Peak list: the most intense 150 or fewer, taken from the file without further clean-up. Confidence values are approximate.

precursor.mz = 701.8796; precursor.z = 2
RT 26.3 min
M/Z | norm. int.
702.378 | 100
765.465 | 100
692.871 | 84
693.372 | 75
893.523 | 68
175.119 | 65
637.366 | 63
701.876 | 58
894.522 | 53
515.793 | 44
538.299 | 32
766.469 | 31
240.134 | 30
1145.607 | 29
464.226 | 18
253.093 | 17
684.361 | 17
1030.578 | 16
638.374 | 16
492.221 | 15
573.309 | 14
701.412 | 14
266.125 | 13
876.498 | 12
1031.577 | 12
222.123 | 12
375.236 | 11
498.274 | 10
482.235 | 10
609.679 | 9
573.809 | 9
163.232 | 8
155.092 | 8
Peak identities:
175.119  y1
240.134  b2-H2O
253.093  int(DH)
266.125  int(HQ)
375.236  y3
492.221  b4-H2O
515.793  y8++
538.299  y4
573.309  y9++
573.809  y9++ 13C
637.366  y5
638.374  y5 13C
692.871  p-H2O++
693.372  p-H2O++ 13C
701.876  p++
765.465  y6
766.469  y6 13C
876.498  y7-NH3
893.523  y7
894.522  y7 13C
1030.578  y8
1031.577  y8 13C
1145.607  y9
Proposed sequence: EKDHQKVYSLR
Estimated probability: 90%
Modified residues: none
Molecular formula: C61H99N19O19
Intensity explained: 81%
Bonds covered: 8 of 10
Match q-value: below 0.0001
Protein match: Complement factor I (CFI, A0A9L0RE17)
Protein positions: 563-573
Organism: Equus caballus
Order not shown by the fragments: E1-K2, S9-L10

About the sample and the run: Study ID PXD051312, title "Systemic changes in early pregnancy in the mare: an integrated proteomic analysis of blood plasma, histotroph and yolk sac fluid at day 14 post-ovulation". Taxon: Equus caballus. The proteins underwent trypsin digestion. The data were collected using HCD fragmentation.